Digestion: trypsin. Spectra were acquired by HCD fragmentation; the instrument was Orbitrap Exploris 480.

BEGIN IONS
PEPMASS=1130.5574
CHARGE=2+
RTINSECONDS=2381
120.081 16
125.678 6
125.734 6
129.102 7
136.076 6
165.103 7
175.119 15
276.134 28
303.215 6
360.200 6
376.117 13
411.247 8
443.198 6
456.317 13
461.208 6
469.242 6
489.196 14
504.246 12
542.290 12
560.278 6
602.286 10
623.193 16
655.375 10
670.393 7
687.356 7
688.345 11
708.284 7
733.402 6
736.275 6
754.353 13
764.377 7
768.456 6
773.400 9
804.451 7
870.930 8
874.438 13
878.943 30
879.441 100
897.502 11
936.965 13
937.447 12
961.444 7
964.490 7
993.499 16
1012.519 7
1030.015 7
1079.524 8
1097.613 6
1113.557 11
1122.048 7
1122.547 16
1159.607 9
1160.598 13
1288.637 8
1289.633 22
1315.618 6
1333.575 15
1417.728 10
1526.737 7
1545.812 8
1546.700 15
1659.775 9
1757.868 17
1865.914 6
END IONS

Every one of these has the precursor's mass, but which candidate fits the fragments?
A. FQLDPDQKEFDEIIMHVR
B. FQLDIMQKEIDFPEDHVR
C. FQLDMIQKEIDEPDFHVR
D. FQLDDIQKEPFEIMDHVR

Pick A, FQLDPDQKEFDEIIMHVR. Tally of matched b and y ions: 12 for A, 5 for B, 5 for C and 5 for D.

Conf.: very high, 99%
Fragment annotation:
y14 2+ 878.94
b2 276.13
F immonium 120.08
prec-NH3 2+ isotope 1122.55
y1 175.12
y4 542.29
b4 504.25
y7 897.50
y5 655.38
y9 1159.61
y3 411.25
y10 1288.64
y12-NH3 2+ 764.38
prec-NH3 2+ 1122.05
y8 1012.52
y6 768.46
PDQK internal 469.24